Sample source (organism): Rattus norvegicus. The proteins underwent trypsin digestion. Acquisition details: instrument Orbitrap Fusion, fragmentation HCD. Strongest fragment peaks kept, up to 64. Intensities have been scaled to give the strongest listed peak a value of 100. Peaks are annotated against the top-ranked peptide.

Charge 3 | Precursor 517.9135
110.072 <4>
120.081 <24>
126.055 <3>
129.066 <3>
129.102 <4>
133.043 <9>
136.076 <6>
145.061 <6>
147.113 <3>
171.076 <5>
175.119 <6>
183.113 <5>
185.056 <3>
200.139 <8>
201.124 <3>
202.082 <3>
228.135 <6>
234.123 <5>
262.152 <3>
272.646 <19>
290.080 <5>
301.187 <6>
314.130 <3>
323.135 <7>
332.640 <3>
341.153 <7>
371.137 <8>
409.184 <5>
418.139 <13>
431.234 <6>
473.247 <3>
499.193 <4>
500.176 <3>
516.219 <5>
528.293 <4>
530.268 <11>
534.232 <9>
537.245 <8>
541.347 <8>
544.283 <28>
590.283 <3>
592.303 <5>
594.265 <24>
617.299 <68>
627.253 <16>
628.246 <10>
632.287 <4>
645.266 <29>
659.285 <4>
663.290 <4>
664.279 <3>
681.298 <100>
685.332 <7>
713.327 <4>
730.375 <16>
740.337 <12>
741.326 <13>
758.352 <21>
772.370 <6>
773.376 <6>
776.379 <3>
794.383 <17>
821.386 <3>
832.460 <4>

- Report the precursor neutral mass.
  1550.719 Da, i.e. (m/z − 1.00728) × 3.

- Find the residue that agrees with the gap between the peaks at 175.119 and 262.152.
  Gap 87.033: serine (S), residue mass 87.032.

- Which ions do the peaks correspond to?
  immonium C(cam): 133.043
internal-SG: 145.061
y1+: 175.119
internal-IS-H2O: 183.113
a2+: 200.139
internal-IS: 201.124
b2+: 228.135
y2+: 262.152
internal-C(+57.02)E: 290.080
y6-NH3++: 332.640
y6++: 341.153
b3-NH3+: 371.137
y3+: 409.184
internal-C(+57.02)EQ: 418.139
y4-CH4SO+: 473.247
b4-H2O+: 499.193
y5-CH4SO+: 530.268
y4+: 537.245
y5+: 594.265
y6-CH4SO+: 617.299
b5-H2O+: 627.253
b5+: 645.266
y6-H2O+: 663.290
y6-NH3+: 664.279
y6+: 681.298
b6-H2O+: 740.337
b6-NH3+: 741.326
b6+: 758.352
y7-H2O+: 776.379
y7+: 794.383

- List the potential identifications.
  QVC(+57.02)EQLISGQM(+15.99)SR, 99%

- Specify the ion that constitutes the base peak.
  The peak at m/z 681.298 comes from y6+, that is, the last 6 residues (SGQMSR), charge 1+.

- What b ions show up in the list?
  b2, b5 and b6.

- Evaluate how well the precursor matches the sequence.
  Calculated m/z 517.9133 implies an error of +0.4 ppm.

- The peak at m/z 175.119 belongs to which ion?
  At m/z 175.119 the ion is y1+, which denotes the last residue (R), charge 1+.